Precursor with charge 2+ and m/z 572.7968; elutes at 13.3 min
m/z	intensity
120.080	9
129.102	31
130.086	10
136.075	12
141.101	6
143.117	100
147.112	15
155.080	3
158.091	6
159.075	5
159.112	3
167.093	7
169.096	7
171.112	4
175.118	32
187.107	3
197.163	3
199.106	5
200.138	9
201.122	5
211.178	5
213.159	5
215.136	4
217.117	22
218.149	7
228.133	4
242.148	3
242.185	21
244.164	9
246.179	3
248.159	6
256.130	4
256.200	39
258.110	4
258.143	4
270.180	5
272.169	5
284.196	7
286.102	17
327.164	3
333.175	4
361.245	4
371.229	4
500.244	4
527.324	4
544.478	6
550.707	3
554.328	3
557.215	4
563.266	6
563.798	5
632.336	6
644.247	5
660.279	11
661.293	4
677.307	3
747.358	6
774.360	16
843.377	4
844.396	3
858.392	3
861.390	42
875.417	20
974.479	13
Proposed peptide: (+57.02)-IISPNTEDAK
Confidence: 0.85
Also possible: something unlisted (confidence 0.15)
Modified residues: carbamidomethylation on the N-terminus | Theoretical neutral mass: 1143.5772 Da | Explained intensity: 52% | Bonds covered: 8 of 9 | Order not shown by the fragments: T6-E7
Annotation:
y1-18: 129.10
y1-17: 130.09
a1: 143.12
y1: 147.11
b1: 171.11
y2-18: 200.14
y2-17: 201.12
y2: 218.15
a2: 256.20
b2: 284.20
y3: 333.18
b3: 371.23
int PNTED: 557.22
y5: 563.27
y6-17: 660.28
y6: 677.31
y7: 774.36
y8-18: 843.38
y8: 861.39
y9: 974.48

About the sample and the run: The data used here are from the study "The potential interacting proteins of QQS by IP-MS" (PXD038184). Taxonomy: Arabidopsis thaliana. Conditions of this sample: material: anthers; time: flower stage 12-15; extract: immunoprecipitate. The proteins underwent trypsin digestion. Mass spectrometer: LTQ. Fragmentation method: HCD.